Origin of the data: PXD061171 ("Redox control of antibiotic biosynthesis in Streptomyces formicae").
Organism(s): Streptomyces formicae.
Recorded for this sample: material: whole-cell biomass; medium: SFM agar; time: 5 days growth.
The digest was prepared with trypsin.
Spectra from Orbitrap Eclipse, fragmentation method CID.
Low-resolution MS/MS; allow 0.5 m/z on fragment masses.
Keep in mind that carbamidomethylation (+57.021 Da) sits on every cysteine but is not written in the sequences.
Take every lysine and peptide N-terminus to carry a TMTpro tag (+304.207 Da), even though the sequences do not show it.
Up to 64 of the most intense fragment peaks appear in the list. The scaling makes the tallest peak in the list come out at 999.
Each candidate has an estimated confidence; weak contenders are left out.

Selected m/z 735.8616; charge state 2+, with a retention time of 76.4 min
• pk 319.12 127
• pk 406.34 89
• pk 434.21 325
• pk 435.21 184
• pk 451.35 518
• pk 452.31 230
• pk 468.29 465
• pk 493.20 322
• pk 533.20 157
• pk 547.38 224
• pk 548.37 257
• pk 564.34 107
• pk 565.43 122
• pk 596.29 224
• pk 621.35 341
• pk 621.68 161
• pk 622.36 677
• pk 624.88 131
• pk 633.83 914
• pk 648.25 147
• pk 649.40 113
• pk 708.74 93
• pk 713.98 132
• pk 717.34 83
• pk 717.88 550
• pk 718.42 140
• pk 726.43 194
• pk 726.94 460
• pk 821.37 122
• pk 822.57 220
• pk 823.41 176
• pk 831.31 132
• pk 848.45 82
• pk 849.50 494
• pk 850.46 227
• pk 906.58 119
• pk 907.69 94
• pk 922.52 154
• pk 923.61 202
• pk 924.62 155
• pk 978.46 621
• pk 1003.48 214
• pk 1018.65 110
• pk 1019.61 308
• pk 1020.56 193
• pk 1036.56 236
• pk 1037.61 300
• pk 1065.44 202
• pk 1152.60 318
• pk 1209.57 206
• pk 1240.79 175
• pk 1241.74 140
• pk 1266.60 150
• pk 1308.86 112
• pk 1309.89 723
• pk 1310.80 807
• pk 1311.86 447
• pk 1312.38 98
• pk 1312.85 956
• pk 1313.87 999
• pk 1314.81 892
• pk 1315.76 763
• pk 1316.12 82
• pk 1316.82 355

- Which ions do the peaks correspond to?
  - y3 +GGW, 319.12
- y5 +SS, 493.20
- y10, 1003.48
- b1 +Y, 468.29
- b3 +GP, 622.36
- b6 +NLE, 978.46
- b7 +S, 1065.44
- b8 +S, 1152.60
- b9 +G, 1209.57
- b10 +G, 1266.60
- y7-H2O, 717.34
- b4-H2O, 718.42
- b5 or y8, 849.50
- parent-H2O++, 726.94

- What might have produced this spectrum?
  YGPNLESSGGW (prob. 99%)